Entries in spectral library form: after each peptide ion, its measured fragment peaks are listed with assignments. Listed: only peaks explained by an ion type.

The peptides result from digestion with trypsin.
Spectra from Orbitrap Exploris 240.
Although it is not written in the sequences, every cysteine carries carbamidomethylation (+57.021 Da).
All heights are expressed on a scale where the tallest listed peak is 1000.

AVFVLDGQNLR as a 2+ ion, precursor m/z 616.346
120.0806  430 imm. F, 143.1179  175 a2, 171.1128  149 b2, 219.1490  261 internal VF-28
247.1420  71 internal VF, 318.1805  293 b3, 587.3245  392 y5, 702.3517  559 y6
815.4349  1000 y7, 914.5052  448 y8, 1061.5765  335 y9
Probability correct: 99%

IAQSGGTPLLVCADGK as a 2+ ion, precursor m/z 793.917
157.1339  108 a2, 185.1277  81 b2, 204.1351  93 y2, 550.2268  448 y5
649.2972  183 y6, 762.3764  147 y7, 972.5136  1000 y9, 1187.5931  234 y12
1274.6384  429 y13
Probability correct: 99%